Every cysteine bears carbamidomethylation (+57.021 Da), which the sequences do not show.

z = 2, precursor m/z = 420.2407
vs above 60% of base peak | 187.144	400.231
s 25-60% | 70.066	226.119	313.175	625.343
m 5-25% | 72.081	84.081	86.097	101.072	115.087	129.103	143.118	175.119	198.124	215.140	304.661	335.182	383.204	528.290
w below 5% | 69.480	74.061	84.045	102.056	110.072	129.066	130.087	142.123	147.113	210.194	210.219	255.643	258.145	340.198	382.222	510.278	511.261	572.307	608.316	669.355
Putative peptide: TLPQPQR - highly likely, 95%
Modifications: none
Mass error: +0.9 ppm
Bond coverage: 4 of 6
Precursor neutral mass: 838.467 Da
Peak annotations: 175.119 y1, 400.231 y3, 528.290 y4, 625.343 y5, 313.175 y5++, 215.140 b2, 382.222 y3-H2O, 383.204 y3-NH3, 510.278 y4-H2O, 511.261 y4-NH3, 608.316 y5-NH3, 304.661 y5-NH3++, 74.061 a1, 187.144 a2, 198.124 internal PQ-CO, 226.119 internal PQ, 70.066 Imm-P, 84.045 Imm-Q-NH3, 86.097 Imm-L/I, 101.072 Imm-Q

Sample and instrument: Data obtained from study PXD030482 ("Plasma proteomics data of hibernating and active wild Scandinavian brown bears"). The sample material stems from Ursus arctos arctos. Conditions of this sample: material: blood plasma (EDTA); extract: 50K MWCO filter permeate. The proteins underwent trypsin digestion. Peptides were fragmented with HCD and the spectra were recorded on Q Exactive HF.